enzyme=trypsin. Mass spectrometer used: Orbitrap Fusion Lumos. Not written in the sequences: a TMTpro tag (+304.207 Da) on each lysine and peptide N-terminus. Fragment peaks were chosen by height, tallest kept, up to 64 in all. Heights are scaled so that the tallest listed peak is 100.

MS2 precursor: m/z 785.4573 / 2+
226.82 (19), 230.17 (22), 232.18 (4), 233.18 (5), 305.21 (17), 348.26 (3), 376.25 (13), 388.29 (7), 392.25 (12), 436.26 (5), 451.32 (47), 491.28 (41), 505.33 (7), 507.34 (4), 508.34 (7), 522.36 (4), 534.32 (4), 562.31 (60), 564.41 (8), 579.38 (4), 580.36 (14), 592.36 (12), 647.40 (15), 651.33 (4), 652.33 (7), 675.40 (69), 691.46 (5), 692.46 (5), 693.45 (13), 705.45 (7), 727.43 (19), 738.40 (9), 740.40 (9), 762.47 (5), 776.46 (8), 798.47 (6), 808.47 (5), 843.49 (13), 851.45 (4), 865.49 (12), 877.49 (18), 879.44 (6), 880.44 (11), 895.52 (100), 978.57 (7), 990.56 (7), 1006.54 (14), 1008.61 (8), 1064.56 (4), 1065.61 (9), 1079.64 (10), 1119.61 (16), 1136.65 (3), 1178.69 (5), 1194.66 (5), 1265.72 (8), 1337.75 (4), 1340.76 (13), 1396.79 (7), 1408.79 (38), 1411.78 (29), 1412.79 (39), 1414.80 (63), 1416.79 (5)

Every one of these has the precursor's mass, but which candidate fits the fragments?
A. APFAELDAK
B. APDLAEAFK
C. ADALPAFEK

Candidate C.

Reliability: secure, 99%
Ions assigned: 895.52 y5, 675.40 b4, 562.31 b3, 451.32 y1, 491.28 b2, 727.43 y3, 305.21 cleaved tag, 1119.61 b8, 647.40 a4, 580.36 y2, 376.25 b1, 843.49 b6, 1079.64 y7, 1008.61 y6, 776.46 parent-H2O 2+, 990.56 b7, 798.47 y4, 1194.66 y8, 534.32 a3, 348.26 a1
Probably mixed in: MTDLDLAGK/2 at m/z 786.45, with 508.34 y2, 579.38 y3, 652.33 b3, 692.46 y4, 880.44 b5, 1064.56 b7, 1136.65 y8